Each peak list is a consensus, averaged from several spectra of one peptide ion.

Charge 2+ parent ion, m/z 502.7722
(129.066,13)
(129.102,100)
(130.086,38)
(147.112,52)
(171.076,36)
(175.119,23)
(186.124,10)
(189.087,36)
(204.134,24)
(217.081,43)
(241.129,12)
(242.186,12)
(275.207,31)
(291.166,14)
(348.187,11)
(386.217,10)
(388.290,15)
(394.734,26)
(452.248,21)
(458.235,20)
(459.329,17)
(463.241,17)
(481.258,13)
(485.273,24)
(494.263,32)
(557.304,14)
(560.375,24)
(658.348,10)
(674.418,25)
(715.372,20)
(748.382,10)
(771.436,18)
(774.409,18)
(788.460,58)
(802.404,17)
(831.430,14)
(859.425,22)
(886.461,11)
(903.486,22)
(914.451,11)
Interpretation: TDNNTALKK (prob. 0.99)
Mods: none
Monoisotopic mass: 1003.5298 Da
Intensity explained: 59%
Bond coverage: 8 of 8
What each peak is: y1 at 147.112, y2 at 275.207, y3 at 388.290, y4 at 459.329, y5 at 560.375, y6 at 674.418, y7 at 788.460, y7^2 at 394.734, y8 at 903.486, y8^2 at 452.248, b2 at 217.081, y1-H2O at 129.102, y1-NH3 at 130.086, y7-NH3 at 771.436, y7-NH3^2 at 386.217, y8-NH3 at 886.461, a2 at 189.087, internal-LK at 242.186

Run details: The sample was prepared from Escherichia coli. Spectra were acquired by HCD fragmentation.